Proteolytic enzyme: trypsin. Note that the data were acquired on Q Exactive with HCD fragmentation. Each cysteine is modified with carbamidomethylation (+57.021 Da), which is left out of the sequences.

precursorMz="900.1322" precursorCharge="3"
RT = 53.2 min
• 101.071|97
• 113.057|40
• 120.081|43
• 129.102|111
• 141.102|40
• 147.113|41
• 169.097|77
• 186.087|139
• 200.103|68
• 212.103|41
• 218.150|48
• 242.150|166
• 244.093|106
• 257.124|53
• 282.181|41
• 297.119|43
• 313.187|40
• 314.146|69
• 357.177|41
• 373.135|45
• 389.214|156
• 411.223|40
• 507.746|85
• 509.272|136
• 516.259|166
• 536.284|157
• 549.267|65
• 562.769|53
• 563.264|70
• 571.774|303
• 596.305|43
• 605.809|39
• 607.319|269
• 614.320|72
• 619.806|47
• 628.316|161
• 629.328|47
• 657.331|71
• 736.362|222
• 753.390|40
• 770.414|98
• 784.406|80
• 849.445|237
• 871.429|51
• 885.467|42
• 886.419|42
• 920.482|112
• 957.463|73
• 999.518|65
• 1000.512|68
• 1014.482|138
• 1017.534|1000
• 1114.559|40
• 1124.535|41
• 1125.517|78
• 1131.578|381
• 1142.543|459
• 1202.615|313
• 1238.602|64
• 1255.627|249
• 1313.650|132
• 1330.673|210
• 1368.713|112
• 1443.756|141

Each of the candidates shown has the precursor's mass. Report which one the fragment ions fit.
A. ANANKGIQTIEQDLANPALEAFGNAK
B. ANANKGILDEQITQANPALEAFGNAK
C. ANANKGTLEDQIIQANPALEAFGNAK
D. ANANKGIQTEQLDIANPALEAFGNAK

The answer is C. A count of matched b and y ions gives 15 for A, 17 for B, 26 for C and 15 for D.

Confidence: 0.99
Peaks accounted for:
| m/z | ion |
|---|---|
| 1017.534 | y10 |
| 1142.543 | b11 |
| 1131.578 | y11 |
| 1202.615 | y12 |
| 571.774 | b11++ |
| 607.319 | y6 |
| 1255.627 | b12 |
| 849.445 | y8 |
| 736.362 | y7 |
| 1330.673 | y13 |
| 242.150 | internal QI |
| 628.316 | b12++ |
| 536.284 | y5 |
| 389.214 | y4 |
| 1443.756 | y14 |
| 186.087 | b2 |
| 1014.482 | b10 |
| 509.272 | y10++ |
| 1313.650 | y13-NH3 |
| 920.482 | y9 |
| 1368.713 | b13 |
| 129.102 | y1-H2O |
| 244.093 | internal DQ |
| 770.414 | b8 |
| 101.071 | imm. Q |
| 507.746 | b10++ |
| 784.406 | b15++ |
| 1125.517 | b11-NH3 |
| 169.097 | internal PA |
| 657.331 | b7 |
| 563.264 | b11-NH3++ |
| 314.146 | internal QAN |
| 1000.512 | y10-NH3 |
| 200.103 | internal QA |
| 999.518 | y10-H2O |
| 1238.602 | b12-NH3 |
| 562.769 | b11-H2O++ |
| 257.124 | b3 |
| 218.150 | y2 |
| 619.806 | b12-NH3++ |
| 629.328 | internal PALEAF |
| 373.135 | internal EDQ |
| 120.081 | imm. F |
| 212.103 | internal NP |
| 282.181 | internal PAL |
| 357.177 | internal DQI |
| 1124.535 | b11-H2O |
| 147.113 | y1 |
| 753.390 | b8-NH3 |
| 313.187 | internal IQA |
| 411.223 | internal PALE |
| 1114.559 | y11-NH3 |
| 141.102 | internal PA-CO |